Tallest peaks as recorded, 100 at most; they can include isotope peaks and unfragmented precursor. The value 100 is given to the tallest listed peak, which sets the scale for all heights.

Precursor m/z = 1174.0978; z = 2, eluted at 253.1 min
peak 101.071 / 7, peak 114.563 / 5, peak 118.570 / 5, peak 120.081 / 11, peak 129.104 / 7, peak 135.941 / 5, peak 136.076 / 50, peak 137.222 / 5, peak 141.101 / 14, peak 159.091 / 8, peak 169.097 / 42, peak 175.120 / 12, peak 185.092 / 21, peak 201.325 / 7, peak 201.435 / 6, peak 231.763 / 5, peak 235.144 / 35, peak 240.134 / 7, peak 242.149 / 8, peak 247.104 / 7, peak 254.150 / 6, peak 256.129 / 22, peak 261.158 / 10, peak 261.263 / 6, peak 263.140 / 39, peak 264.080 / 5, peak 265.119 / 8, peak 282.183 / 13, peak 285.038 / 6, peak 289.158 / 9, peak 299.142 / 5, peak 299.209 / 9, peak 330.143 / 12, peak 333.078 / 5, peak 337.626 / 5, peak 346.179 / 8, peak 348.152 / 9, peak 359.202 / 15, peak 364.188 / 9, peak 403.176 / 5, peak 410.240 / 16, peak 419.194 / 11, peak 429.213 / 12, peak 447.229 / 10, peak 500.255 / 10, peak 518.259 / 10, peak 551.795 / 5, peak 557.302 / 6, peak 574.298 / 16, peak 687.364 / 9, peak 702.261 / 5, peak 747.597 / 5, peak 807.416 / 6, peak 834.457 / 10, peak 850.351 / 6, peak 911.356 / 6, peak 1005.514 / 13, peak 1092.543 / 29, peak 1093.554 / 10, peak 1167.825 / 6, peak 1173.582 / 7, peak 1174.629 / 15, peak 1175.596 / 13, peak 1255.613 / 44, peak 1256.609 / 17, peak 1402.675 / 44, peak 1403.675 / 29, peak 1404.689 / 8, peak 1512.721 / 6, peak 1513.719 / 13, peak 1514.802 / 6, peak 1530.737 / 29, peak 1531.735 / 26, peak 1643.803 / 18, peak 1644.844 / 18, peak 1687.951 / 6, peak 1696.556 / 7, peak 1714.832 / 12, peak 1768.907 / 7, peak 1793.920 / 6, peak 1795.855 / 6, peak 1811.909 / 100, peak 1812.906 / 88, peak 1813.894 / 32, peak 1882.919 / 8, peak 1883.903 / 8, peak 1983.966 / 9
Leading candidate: VYTTAPALQFYSGNFLGGTPSR
Reliability: 99%
Mods: none
Elemental formula: C108H159N27O32
Theoretical neutral mass: 2346.1644 Da
Mass error: +7.1 ppm
Intensity explained: 73%
Bonds covered: 14 of 21
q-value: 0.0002
Measured neutral mass: 2346.181 Da
Fragment ions: 101.071 -> Q immonium, 120.081 -> F immonium, 136.076 -> Y immonium, 141.101 -> internal-AP-CO, 169.097 -> internal-AP, 175.120 -> y1, 185.092 -> internal-PS, 235.144 -> a2, 240.134 -> internal-APA, 242.149 -> internal-LQ, 256.129 -> internal-GTP, 261.158 -> internal-FL, 263.140 -> b2, 265.119 -> internal-YT, 282.183 -> internal-PAL, 346.179 -> b3-H2O, 359.202 -> y3, 364.188 -> b3, 410.240 -> internal-PALQ, 447.229 -> b4-H2O, 500.255 -> y5-NH3, 518.259 -> b5-H2O, 574.298 -> y6, 834.457 -> y8, 1005.514 -> y10, 1092.543 -> y11, 1093.554 -> y11 isotope, 1255.613 -> b11, 1256.609 -> b11 isotope, 1402.675 -> y13, 1403.675 -> y13 isotope, 1404.689 -> y13 2nd isotope, 1512.721 -> y14-H2O, 1513.719 -> b14, 1530.737 -> y14, 1531.735 -> y14 isotope, 1643.803 -> y15, 1714.832 -> y16, 1793.920 -> y17-H2O, 1811.909 -> y17, 1812.906 -> y17 isotope, 1882.919 -> y18, 1983.966 -> y19

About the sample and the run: Experimental condition: organism: human gut metagenome; material: feces; clinical group: healthy. Digestion enzyme: trypsin. These are HCD spectra acquired on orbitrap.